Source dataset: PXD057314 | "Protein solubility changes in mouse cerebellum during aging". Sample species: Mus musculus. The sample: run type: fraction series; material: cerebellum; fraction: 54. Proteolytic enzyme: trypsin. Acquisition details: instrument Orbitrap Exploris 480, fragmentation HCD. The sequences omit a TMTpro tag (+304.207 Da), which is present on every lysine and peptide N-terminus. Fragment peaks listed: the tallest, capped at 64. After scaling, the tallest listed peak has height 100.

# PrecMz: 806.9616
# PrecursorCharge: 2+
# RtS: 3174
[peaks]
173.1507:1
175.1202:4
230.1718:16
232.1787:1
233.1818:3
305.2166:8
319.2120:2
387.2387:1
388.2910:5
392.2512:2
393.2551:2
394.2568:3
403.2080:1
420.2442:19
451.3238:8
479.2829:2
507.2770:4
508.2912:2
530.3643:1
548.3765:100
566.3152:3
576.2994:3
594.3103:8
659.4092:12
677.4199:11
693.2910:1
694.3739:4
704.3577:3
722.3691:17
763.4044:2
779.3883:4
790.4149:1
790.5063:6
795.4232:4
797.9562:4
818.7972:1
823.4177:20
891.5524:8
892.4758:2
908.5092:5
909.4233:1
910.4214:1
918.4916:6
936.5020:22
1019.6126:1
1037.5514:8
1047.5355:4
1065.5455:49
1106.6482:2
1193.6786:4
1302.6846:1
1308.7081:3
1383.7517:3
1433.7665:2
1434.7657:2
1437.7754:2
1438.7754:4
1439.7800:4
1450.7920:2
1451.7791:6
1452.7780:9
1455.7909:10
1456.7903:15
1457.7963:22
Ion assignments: {"451.32": "y_1 +K", "548.38": "y_2 +P", "677.42": "y_3 +E", "790.51": "y_4 +L", "891.55": "y_5 +T", "1019.61": "y_6 +Q", "1106.65": "y_7 +S", "1193.68": "y_8 +S", "420.24": "b_1 +D", "507.28": "b_2 +S", "594.31": "b_3 +S", "722.37": "b_4 +Q", "823.42": "b_5 +T", "936.50": "b_6 +L", "1065.55": "b_7 +E", "530.36": "y_2-H2O", "659.41": "y_3-H2O", "387.24": "y_4-NH3^2", "576.30": "b_3-H2O", "704.36": "b_4-H2O", "918.49": "b_6-H2O", "1047.54": "b_7-H2O", "392.25": "a_1", "479.28": "a_2", "566.32": "a_3", "694.37": "a_4", "795.42": "a_5", "908.51": "a_6", "1037.55": "a_7", "797.96": "precursor-H2O^2", "305.22": "intact tag"}
Proposed sequence: DSSQTLEPK (99%)
Chemical formula: C57[13C]14H119N13[15N]4O24
Theoretical neutral mass: 1611.8965 Da
Explained intensity: 71%
Bonds covered: 8 of 8
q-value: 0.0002
Protein: Synaptojanin-1 (Synj1, Q8CHC4)
Protein's organism: Mus musculus
Precursor neutral mass: 1611.909 Da
Stretches of unproven order: none